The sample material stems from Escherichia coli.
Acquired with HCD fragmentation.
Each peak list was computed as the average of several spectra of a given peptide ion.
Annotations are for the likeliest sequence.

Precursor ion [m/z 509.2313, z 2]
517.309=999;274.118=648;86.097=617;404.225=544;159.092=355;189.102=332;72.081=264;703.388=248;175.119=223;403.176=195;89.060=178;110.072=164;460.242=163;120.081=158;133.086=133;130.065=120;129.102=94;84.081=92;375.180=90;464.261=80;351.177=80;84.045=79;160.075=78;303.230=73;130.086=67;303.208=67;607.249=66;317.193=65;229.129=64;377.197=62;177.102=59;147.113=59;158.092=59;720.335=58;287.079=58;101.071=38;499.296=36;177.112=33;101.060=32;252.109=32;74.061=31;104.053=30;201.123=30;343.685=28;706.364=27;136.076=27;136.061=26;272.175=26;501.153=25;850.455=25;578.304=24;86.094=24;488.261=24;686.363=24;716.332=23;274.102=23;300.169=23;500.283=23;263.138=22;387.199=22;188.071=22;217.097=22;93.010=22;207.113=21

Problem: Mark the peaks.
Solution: 175.119 [y1+], 317.193 [y3+], 404.225 [y4+], 517.309 [y5+], 703.388 [y6+], 850.455 [y7+], 501.153 [b3+], 158.092 [y1-NH3+], 229.129 [y2-NH3+], 300.169 [y3-NH3+], 387.199 [y4-NH3+], 499.296 [y5-H2O+], 500.283 [y5-NH3+], 686.363 [y6-NH3+], 343.685 [y6-NH3++], 217.097 [b2-H3PO4+], 403.176 [b3-H3PO4+], 287.079 [a2+], 460.242 [parent-H3PO4++], 201.123 [LS internal], 86.097 [immonium L/I], 120.081 [immonium F], 159.092 [immonium W]

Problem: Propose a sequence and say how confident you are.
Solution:
1) S[Phospho]FWLSAAR 0.99

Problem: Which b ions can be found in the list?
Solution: b3.

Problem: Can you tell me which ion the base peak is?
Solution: m/z: 517.309 | Ion: y5+ | Description: the last 5 residues (LSAAR), charge 1+